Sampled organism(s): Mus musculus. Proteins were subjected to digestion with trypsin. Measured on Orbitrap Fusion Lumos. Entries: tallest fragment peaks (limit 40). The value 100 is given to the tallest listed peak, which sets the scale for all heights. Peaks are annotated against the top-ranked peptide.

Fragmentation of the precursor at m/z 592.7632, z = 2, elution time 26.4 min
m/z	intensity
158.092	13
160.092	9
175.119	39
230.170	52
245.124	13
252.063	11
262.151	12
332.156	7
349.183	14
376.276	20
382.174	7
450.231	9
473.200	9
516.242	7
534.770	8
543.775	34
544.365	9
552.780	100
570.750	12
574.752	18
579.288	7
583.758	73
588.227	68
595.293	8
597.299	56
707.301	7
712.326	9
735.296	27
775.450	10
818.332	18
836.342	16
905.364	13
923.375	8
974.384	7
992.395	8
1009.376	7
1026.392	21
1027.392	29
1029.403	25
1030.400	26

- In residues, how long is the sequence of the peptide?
  It contains 7 residues.

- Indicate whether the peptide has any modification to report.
  Yes, it is modified: a TMT 6/10/11-plex tag on the N-terminus and phosphorylation on Y1.

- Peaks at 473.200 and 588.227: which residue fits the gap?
  It works out to 115.027, which fits aspartate (D) (residue mass 115.027).

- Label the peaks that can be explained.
  583.758 → precursor-H2O²⁺
588.227 → b2
597.299 → y5
230.170 → intact tag
175.119 → y1
543.775 → precursor-H3PO4²⁺
735.296 → b3
818.332 → b4-H2O
836.342 → b4
349.183 → y3
905.364 → b5-H2O
245.124 → y2-NH3
158.092 → y1-NH3
262.151 → y2
473.200 → b1
450.231 → y4
712.326 → y6
992.395 → b6-H2O
923.375 → b5
332.156 → y3-NH3
579.288 → y5-H2O
707.301 → a3

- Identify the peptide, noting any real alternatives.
  (+229.16)-Y(+79.97)DFTSSR - almost certain